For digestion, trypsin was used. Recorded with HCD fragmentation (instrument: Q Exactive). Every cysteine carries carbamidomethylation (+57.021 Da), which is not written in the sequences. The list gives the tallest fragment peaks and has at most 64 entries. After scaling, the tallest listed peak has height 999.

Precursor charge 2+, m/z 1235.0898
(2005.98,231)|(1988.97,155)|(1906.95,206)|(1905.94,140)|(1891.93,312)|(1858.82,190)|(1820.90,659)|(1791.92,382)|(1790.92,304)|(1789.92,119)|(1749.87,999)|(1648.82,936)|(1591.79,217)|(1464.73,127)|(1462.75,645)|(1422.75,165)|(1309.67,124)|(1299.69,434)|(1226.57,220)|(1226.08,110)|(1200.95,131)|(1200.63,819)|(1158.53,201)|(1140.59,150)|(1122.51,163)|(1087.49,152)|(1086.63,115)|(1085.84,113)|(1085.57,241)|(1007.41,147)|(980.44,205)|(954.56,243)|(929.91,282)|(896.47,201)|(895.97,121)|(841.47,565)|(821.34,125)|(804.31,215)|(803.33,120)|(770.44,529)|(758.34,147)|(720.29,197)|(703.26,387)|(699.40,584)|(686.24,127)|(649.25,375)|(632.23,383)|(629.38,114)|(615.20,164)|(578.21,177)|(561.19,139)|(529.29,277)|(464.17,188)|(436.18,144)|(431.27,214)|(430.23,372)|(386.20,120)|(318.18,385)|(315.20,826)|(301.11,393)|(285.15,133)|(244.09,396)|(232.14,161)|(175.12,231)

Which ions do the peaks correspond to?
315.20 y3 +PAK
430.23 y4 +D
529.29 y5 +V
699.40 y7 +GI
770.44 y8 +A
841.47 y9 +A
954.56 y10 +L
1200.63 y12 +DM
1299.69 y13 +V
1462.75 y14 +Y
1591.79 y15 +E
1648.82 y16 +G
1749.87 y17 +T
1820.90 y18 +A
1891.93 y19 +A
2005.98 y20 +N
244.09 b2 +NE
301.11 b3 +G
464.17 b4 +Y
578.21 b5 +N
649.25 b6 +A
720.29 b7 +A
821.34 b8 +T
1007.41 b10 +GE
1988.97 y20-NH3
561.19 b5-NH3
632.23 b6-NH3
703.26 b7-NH3
803.33 b8-H2O
804.31 b8-NH3
436.18 a4
1226.08 prec-H2O 2+
1226.57 prec-NH3 2+

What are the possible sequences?
NEGYNAATGEYVDMLAAGIVDPAK (good)

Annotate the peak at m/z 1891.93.
What appears at m/z 1891.93 is y19, namely the last 19 residues (AATGEYVDMLAAGIVDPAK), charge 1+.

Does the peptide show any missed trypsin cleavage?
None present.